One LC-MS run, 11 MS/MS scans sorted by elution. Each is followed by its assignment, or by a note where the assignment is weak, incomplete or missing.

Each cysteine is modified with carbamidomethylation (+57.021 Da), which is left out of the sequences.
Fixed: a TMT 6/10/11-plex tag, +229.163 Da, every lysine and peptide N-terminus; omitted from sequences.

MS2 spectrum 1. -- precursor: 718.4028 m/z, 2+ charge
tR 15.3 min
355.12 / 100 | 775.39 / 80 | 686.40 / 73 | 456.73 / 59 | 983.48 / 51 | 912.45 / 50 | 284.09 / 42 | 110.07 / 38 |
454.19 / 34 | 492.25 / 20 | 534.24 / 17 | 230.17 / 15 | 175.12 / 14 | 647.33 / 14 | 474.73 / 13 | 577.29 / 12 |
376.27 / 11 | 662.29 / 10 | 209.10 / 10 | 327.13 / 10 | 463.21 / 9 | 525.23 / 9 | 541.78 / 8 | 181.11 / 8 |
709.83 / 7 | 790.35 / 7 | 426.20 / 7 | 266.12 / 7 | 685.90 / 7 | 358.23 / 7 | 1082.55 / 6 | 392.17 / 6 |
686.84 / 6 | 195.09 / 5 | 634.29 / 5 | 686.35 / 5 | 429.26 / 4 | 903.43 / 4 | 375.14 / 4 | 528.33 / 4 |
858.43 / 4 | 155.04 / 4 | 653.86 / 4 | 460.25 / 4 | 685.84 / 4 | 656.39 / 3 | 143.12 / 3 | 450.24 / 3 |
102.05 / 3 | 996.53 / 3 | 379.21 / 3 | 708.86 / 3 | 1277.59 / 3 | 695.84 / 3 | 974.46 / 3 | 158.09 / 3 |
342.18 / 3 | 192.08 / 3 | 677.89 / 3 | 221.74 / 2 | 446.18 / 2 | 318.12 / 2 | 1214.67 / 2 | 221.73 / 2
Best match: no confident match

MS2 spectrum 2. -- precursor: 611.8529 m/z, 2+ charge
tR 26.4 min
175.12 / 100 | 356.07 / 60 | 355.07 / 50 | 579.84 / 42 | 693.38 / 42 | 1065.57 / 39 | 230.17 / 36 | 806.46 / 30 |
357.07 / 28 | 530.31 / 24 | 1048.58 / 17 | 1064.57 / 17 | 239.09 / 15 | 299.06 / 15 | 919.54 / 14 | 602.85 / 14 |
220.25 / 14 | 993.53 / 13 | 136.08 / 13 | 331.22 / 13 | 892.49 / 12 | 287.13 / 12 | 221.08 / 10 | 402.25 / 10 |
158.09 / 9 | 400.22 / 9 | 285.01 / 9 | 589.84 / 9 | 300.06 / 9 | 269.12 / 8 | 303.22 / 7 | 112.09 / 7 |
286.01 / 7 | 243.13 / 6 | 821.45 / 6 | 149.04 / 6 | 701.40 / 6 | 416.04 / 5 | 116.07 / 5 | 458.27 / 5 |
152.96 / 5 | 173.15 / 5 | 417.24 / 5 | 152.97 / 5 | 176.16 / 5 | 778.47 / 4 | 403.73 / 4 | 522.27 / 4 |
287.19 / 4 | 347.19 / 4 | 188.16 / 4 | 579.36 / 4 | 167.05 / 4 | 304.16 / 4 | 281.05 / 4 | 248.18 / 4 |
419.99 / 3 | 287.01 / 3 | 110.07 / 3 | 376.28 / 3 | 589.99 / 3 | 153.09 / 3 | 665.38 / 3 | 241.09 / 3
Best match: TAQYILER, 0.99
Ion assignments: 112.09: immonium R-NH3; 136.08: immonium Y; 158.09: y1-NH3; 175.12: y1; 230.17: whole tag; 243.13: internal LE; 287.13: y2-NH3; 303.22: a1; 304.16: y2; 331.22: b1; 400.22: y3-NH3; 402.25: b2; 417.24: y3; 530.31: b3; 602.85: p-H2O²⁺; 665.38: a4; 693.38: b4; 778.47: a5; 806.46: b5; 821.45: y6; 892.49: y7; 919.54: b6; 1048.58: b7

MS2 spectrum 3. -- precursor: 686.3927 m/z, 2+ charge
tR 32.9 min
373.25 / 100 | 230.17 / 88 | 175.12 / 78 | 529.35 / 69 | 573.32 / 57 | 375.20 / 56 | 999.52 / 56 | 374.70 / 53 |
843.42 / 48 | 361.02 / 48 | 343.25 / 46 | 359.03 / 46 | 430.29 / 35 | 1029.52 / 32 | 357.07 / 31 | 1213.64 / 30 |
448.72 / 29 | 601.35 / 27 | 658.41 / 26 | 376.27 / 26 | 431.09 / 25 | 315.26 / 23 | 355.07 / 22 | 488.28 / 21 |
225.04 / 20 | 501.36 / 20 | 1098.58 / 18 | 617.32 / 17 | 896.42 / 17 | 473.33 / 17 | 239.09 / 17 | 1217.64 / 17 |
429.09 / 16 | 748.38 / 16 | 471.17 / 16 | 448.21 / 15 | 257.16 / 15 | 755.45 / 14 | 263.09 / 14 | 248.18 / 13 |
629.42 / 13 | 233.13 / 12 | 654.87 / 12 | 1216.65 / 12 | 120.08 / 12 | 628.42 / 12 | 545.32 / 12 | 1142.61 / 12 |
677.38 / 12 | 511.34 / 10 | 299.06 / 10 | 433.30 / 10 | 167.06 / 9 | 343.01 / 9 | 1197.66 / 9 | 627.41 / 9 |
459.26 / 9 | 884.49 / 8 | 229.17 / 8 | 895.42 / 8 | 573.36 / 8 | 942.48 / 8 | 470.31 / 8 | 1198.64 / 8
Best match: LSVPEEDVVR, 0.90
Ion assignments: 175.12: y1; 230.17: whole tag; 257.16: y2-NH3; 315.26: a1; 343.25: b1; 373.25: y3; 430.29: b2; 471.17: internal PEED; 488.28: y4; 501.36: a3; 511.34: b3-H2O; 529.35: b3; 617.32: y5; 677.38: p-H2O²⁺; 755.45: b5; 843.42: y7; 884.49: b6; 942.48: y8; 999.52: b7; 1029.52: y9; 1098.58: b8; 1197.66: b9

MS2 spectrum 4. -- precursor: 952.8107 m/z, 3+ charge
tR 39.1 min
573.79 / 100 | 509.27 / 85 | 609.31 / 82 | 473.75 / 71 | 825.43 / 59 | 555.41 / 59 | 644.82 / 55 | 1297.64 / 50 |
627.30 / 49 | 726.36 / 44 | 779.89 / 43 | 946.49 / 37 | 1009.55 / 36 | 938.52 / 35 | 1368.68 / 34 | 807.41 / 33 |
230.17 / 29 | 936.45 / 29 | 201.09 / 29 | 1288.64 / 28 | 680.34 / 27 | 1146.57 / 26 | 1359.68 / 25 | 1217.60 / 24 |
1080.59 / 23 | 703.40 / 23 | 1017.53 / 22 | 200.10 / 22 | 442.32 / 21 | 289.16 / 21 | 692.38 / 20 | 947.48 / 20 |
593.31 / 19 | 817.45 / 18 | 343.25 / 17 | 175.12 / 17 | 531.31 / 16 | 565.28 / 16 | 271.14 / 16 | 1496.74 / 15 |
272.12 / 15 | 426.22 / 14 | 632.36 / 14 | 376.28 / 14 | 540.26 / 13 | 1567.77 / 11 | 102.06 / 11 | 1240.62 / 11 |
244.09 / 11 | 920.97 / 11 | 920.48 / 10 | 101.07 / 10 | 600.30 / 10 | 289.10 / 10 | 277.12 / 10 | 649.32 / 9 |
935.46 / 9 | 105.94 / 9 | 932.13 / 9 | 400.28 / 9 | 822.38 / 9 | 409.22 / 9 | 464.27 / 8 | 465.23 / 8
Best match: GIMTANEAEAAAQAGCAAIVVSNHGGR at M+1, 0.99
Ion assignments: 101.07: immonium Q; 102.06: immonium E; 175.12: y1; 200.10: internal AQ; 201.09: internal EA; 230.17: whole tag; 244.09: internal NE; 271.14: internal AAQ; 272.12: internal AEA; 289.10: internal AGC; 289.16: y3; 400.28: b2; 426.22: y4; 531.31: b3; 540.26: y5; 627.30: y6; 632.36: b4; 649.32: y13²⁺; 703.40: b5; 726.36: y7; 817.45: b6; 825.43: y8; 938.52: y9; 946.49: b7; 1009.55: y10; 1017.53: b8; 1080.59: y11; 1146.57: b9; 1217.60: b10; 1240.62: y12; 1288.64: b11; 1297.64: y13; 1359.68: b12; 1368.68: y14; 1496.74: y15; 1567.77: y16

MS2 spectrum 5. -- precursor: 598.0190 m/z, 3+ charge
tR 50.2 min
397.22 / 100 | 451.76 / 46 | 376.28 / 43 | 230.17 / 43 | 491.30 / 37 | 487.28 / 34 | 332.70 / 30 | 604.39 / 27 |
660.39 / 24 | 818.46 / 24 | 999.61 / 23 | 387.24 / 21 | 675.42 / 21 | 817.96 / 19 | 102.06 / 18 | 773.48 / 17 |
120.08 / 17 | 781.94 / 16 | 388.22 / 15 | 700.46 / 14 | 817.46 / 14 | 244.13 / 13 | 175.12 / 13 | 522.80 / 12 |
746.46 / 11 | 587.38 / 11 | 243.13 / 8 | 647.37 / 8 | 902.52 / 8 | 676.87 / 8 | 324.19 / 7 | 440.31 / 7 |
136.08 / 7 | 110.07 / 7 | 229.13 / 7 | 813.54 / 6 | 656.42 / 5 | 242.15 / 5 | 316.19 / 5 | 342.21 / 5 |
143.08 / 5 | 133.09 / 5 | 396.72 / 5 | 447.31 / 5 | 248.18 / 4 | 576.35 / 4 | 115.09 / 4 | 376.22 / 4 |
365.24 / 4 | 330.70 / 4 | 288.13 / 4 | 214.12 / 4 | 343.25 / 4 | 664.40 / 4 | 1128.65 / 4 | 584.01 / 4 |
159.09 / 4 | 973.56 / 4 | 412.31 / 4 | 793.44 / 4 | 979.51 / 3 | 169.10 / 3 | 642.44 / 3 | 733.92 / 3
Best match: VYPALEAAAALDK at M+2, 0.90
Ion assignments: 102.06: immonium E; 136.08: immonium Y; 214.12: internal AAA; 230.17: whole tag; 376.28: y1; 491.30: y2; 604.39: y3; 660.39: b4; 675.42: y4; 746.46: y5; 773.48: b5; 902.52: b6; 973.56: b7

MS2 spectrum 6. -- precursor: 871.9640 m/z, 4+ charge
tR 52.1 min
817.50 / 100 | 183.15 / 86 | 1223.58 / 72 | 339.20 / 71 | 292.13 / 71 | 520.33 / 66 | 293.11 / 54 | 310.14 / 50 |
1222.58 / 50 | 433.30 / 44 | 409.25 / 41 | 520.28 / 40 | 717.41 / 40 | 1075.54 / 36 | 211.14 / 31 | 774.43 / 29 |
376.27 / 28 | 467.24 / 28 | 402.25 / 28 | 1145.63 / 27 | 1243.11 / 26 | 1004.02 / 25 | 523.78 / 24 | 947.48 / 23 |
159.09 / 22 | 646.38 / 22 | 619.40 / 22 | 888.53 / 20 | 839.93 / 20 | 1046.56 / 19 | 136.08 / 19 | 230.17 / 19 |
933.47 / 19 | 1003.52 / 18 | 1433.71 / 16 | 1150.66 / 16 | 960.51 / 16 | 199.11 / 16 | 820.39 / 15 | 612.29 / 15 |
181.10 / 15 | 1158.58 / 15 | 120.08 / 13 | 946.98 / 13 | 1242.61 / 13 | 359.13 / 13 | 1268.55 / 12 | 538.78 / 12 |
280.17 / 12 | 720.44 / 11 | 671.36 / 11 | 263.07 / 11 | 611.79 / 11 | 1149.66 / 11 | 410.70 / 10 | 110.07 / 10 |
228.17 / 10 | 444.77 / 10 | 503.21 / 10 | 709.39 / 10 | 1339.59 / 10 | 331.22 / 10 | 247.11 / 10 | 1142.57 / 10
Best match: ADCIMILVPDQHQAAIYN(+0.98)EAIAPTVSGK, 0.80 or ADCIMILVPDQHQ(+0.98)AAIYNEAIAPTVSGK, 0.05
Same sequence; the site is what is uncertain.
Ion assignments under the best match: 110.07: immonium H; 136.08: immonium Y; 230.17: whole tag; 376.27: y1; 409.25: y6²⁺; 433.30: y2; 444.77: y7²⁺; 520.33: y3; 619.40: y4; 720.44: y5; 817.50: y6; 820.39: b5; 888.53: y7; 933.47: b6; 946.98: b15²⁺; 947.48: b15²⁺ iso1; 1003.52: b16²⁺; 1004.02: b16²⁺ iso1; 1046.56: b7; 1142.57: b18²⁺; 1145.63: b8; 1242.61: b20²⁺; 1243.11: b20²⁺ iso1; 1433.71: b24²⁺

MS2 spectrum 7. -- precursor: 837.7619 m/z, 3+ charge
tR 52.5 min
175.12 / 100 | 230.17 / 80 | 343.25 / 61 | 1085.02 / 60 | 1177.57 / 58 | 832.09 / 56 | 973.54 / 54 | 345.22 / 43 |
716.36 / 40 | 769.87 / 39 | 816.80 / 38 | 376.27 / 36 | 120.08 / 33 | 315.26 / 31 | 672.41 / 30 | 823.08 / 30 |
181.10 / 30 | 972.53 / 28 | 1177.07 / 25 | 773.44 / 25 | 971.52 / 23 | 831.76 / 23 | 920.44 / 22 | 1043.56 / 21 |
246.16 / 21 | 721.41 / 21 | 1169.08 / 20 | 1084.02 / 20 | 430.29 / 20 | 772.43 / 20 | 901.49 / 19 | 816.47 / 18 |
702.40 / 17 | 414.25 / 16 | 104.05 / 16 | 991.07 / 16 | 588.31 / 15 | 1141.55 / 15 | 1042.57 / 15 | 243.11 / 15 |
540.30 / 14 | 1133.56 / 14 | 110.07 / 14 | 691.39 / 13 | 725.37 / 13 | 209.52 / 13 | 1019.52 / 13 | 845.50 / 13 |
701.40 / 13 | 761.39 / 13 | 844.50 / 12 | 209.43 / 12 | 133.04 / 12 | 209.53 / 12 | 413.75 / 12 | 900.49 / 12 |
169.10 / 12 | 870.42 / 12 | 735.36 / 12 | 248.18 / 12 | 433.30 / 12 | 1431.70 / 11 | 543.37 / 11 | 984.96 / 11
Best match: none found

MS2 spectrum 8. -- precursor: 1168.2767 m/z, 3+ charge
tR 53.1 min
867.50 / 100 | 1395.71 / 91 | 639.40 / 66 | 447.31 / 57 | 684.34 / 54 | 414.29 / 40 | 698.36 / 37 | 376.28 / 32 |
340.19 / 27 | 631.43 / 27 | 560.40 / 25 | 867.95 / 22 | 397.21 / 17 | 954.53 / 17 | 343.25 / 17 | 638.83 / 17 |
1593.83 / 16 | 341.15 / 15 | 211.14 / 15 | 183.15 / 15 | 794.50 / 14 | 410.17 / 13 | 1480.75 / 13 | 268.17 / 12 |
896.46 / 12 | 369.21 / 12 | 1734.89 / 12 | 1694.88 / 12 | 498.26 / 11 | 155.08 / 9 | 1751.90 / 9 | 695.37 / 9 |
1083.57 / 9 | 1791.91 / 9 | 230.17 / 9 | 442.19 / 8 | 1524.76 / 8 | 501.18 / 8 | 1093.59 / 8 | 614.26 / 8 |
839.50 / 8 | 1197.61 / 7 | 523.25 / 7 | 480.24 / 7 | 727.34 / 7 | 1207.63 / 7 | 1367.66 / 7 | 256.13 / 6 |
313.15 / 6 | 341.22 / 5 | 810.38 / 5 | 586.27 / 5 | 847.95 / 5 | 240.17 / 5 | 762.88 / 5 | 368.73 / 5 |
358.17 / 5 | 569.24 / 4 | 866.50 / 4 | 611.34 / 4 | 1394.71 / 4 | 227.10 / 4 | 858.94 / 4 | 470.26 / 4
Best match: LAPQPMPENCLLTGP(+15.99)LEPTNECYAIAK at M+1, 0.90
Ion assignments: 227.10: internal PE; 230.17: whole tag; 313.15: internal PTN; 340.19: internal LEP; 341.15: internal PEN; 343.25: b1; 376.28: y1; 414.29: b2; 442.19: internal EPTN; 447.31: y2; 501.18: internal PENC; 560.40: y3; 569.24: internal PMPEN; 614.26: internal PENCL; 631.43: y4; 639.40: b4; 698.36: y10²⁺; 727.34: internal PENCLL; 762.88: y11²⁺; 794.50: y5; 839.50: a6; 867.50: b6; 954.53: y6; 1083.57: y7; 1093.59: b8; 1197.61: y8; 1207.63: b9; 1367.66: b10; 1395.71: y10; 1480.75: b11; 1524.76: y11; 1593.83: b12; 1694.88: b13; 1751.90: b14

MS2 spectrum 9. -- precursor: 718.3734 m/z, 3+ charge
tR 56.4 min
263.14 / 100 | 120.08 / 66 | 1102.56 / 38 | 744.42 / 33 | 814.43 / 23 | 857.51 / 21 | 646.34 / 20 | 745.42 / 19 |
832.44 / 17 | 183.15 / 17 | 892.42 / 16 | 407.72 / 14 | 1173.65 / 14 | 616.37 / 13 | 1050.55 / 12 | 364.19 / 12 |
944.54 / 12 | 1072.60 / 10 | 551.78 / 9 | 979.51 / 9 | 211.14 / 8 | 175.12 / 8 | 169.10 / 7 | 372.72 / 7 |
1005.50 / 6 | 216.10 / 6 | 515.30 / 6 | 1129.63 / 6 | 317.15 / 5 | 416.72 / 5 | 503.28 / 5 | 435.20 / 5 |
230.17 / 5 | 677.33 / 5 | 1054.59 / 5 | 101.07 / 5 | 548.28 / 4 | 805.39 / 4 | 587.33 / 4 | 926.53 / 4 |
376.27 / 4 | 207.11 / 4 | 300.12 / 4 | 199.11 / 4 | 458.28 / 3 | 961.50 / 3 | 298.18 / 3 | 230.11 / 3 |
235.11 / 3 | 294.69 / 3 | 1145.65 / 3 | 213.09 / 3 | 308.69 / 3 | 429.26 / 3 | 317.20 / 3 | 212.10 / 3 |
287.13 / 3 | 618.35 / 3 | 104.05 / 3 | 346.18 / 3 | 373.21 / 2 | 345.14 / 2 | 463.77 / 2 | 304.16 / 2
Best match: LDGMVSFAPLSQEIMER at M+1, 0.99
Ion assignments: 101.07: immonium Q; 104.05: immonium M; 120.08: immonium F; 169.10: internal AP; 175.12: y1; 183.15: internal PL-CO; 207.11: internal SF-CO; 211.14: internal PL; 216.10: internal SQ; 230.17: whole tag; 235.11: internal SF; 287.13: y2-NH3; 298.18: internal PLS; 304.16: y2; 345.14: internal SQE; 435.20: y3; 458.28: b2; 515.30: b3; 548.28: y4; 551.78: y9²⁺; 618.35: a4; 646.34: b4; 677.33: y5; 745.42: b5; 805.39: y6; 814.43: b6-H2O; 832.44: b6; 892.42: y7; 961.50: b7-H2O; 979.51: b7; 1005.50: y8; 1050.55: b8; 1102.56: y9

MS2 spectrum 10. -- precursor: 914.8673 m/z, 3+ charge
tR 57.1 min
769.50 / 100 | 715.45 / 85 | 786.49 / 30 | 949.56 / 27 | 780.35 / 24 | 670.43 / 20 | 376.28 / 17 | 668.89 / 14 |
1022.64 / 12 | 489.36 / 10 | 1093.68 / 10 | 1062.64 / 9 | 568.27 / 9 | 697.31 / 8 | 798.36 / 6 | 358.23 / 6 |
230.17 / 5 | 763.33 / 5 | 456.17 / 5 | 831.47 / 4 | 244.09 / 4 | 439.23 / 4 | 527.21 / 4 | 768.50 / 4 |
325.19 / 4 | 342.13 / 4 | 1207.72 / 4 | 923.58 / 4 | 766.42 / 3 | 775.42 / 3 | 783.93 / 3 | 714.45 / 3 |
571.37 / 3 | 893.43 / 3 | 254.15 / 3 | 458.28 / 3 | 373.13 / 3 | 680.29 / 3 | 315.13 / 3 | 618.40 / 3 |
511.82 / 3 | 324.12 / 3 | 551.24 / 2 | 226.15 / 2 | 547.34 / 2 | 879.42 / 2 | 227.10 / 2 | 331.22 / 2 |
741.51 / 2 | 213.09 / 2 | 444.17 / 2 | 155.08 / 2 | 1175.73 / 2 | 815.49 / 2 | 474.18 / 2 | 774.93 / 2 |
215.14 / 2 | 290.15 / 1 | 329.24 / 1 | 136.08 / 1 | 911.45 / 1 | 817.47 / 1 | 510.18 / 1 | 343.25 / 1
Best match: LDLVVPGVANEETLLYAPEIK at M+1, 0.99
Ion assignments: 136.08: immonium Y; 155.08: internal PG; 215.14: internal TL; 227.10: internal PE; 230.17: whole tag; 244.09: internal NE; 254.15: internal VPG; 315.13: internal ANE; 325.19: internal PGVA; 343.25: b1; 358.23: y4²⁺; 373.13: internal NEE; 376.28: y1; 439.23: internal PGVAN; 444.17: internal ANEE; 458.28: b2; 474.18: internal NEET; 489.36: y2; 568.27: internal PGVANE; 571.37: b3; 618.40: y3; 670.43: b4; 715.45: y4; 741.51: a5; 769.50: b5; 786.49: y5; 923.58: b7; 949.56: y6; 1022.64: b8; 1062.64: y7; 1093.68: b9; 1175.73: y8; 1207.72: b10

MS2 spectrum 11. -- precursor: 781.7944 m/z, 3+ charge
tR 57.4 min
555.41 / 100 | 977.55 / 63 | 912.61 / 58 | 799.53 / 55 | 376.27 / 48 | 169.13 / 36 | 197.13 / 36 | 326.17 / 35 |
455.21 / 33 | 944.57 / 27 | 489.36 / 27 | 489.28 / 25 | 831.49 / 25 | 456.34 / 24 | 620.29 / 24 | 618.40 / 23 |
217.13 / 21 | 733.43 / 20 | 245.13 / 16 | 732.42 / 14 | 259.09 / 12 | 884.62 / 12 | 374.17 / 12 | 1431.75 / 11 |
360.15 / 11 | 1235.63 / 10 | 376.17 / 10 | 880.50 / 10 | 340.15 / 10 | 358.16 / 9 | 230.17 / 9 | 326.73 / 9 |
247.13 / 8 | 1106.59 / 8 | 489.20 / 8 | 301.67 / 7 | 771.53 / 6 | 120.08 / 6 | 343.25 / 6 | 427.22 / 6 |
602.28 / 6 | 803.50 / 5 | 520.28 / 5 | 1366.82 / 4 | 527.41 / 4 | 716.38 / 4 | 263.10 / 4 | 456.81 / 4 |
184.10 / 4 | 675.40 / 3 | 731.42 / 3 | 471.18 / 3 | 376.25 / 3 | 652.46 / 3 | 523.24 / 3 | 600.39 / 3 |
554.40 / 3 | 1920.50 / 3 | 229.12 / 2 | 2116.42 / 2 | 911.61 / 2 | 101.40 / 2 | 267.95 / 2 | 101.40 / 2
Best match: LLVPFIPVEEPFDEIK, 0.99
Ion assignments: 120.08: immonium F; 169.13: internal VP-CO; 197.13: internal VP; 217.13: internal PF-CO; 229.12: internal VE; 230.17: whole tag; 245.13: internal PF; 259.09: internal EE; 263.10: internal FD; 326.17: internal PVE; 340.15: internal VEE-H2O; 343.25: b1; 358.16: internal VEE; 360.15: internal PFD; 374.17: internal EPF; 376.27: y1; 455.21: internal PVEE; 456.34: b2; 489.20: internal EPFD; 489.28: y6²⁺; 489.36: y2; 527.41: a3; 555.41: b3; 600.39: y3-H2O; 602.28: internal PFDEI; 618.40: y3; 652.46: b4; 716.38: y10²⁺; 733.43: y4; 771.53: a5; 799.53: b5; 880.50: y5; 884.62: a6; 912.61: b6; 977.55: y6; 1106.59: y7; 1235.63: y8; 1366.82: b10; 1431.75: y10

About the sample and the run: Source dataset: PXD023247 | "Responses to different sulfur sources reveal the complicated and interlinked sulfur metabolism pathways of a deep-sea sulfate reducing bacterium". The sample is from Oceanidesulfovibrio marinus. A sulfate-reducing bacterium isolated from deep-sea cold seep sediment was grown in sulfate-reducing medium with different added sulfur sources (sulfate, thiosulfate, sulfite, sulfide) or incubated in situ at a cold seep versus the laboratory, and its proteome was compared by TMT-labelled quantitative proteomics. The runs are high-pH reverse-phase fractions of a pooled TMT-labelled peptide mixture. Recorded for this sample: run type: fraction series; strain: CS1; material: cells. The enzyme used for digestion was trypsin. Which instrument and fragmentation? Q Exactive Plus and HCD.